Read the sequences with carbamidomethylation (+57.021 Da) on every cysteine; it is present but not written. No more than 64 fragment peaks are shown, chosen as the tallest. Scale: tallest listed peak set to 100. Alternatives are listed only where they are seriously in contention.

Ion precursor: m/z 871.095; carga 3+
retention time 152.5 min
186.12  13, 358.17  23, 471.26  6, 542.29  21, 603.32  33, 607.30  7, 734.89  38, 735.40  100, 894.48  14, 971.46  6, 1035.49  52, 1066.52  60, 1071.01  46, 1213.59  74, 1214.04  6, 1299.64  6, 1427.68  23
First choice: GKGDIAGANADTLDVFGDYKSNLNR [high]
Modified residues: none
Calculated monoisotopic mass: 2610.2674 Da
Backbone bonds with an ion: 10 of 24
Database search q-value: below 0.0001
Source protein: LPS-assembly protein LptD (lptD, A0A140FVZ0)
Protein positions: 589-613
Fragment assignments:
ion	m/z
y5	603.32
y7	894.48
y9	1066.52
y10	1213.59
y10++	607.30
y12	1427.68
y17++	971.46
y19++	1035.49
y20++	1071.01
b2	186.12
b4	358.17
b5	471.26
b6	542.29

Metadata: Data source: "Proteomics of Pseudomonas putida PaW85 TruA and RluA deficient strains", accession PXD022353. This one is from Pseudomonas putida KT2440. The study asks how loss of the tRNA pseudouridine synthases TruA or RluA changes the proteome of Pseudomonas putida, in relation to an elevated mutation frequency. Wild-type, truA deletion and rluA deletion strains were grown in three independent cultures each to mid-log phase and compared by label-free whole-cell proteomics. Sample details: strain: PaW85 (KT2440 isogenic); material: whole cells; genotype: wild type; medium: M9 glucose + casamino acids; time: mid-log phase. Protease for the digest: trypsin. Instrument of acquisition: LTQ Orbitrap XL.